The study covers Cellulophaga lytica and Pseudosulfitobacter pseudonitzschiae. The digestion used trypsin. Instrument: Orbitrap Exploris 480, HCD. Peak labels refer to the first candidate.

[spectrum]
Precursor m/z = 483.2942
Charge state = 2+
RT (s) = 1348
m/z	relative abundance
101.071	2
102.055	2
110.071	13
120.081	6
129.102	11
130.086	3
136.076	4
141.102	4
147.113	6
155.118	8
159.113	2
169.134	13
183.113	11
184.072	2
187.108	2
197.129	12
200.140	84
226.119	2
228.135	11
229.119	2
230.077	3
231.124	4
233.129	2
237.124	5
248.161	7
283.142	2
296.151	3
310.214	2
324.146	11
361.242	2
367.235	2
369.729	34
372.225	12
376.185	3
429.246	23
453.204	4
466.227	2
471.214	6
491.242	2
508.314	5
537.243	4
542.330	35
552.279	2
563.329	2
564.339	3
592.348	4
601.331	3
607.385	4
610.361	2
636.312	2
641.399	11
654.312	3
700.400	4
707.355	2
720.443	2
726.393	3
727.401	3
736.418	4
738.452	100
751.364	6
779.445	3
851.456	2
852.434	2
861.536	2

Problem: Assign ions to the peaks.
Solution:
mz,ion
738.452,y(7)
200.140,a(2)
542.330,y(5)
369.729,y(7)++
429.246,y(4)
169.134,int. PV-CO
197.129,int. PV
372.225,y(3)
228.135,b(2)
129.102,y(1)-H2O
641.399,y(6)
147.113,y(1)
592.348,int. PVIGPQ
130.086,y(1)-NH3
101.071,immonium Q
226.119,int. PQ
367.235,int. PVIG
283.142,int. GPQ
310.214,int. IPV

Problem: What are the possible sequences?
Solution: NIPVIGPQK - 99%

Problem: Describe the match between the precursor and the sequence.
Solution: The computed m/z is 483.2926; the error is therefore +3.4 ppm.

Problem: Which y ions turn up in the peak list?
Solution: y1, y3, y4, y5, y6 and y7.

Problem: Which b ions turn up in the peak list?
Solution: b2.

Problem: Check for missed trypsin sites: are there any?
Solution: No, none.